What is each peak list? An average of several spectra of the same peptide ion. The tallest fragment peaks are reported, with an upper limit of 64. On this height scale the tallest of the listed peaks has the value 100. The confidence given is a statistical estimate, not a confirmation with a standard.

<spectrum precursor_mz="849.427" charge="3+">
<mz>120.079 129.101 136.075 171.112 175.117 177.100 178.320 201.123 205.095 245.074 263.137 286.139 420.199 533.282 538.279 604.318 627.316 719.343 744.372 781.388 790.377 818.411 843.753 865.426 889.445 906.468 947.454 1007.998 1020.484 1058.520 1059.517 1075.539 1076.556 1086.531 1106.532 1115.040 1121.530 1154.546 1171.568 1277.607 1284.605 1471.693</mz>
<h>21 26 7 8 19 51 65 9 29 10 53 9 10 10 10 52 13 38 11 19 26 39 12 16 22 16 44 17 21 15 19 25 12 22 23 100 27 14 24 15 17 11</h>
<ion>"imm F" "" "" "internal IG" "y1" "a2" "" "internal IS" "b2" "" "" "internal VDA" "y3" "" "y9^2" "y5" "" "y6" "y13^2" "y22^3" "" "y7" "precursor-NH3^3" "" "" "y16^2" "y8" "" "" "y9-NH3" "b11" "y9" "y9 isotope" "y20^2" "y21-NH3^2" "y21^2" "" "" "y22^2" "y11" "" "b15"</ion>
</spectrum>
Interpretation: GFIGGTSDRPAPISDKEVDAIMNR, 0.99
Elemental formula: C108H176N32O37S; Monoisotopic mass: 2545.2595 Da; Share of listed intensity explained: 66%; Bond coverage: 13 of 23; Protein match: Transcription termination/antitermination protein NusG (nusG, P0AFG0); Protein positions: 91-114; Taxon: Escherichia coli; Order taken from the database: G1-F2, G5-D8, R9-A11, P12-I13, S14-D15, A20-I21, M22-N23

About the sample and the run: Material from Escherichia coli was analysed. Fragmentation was done with HCD.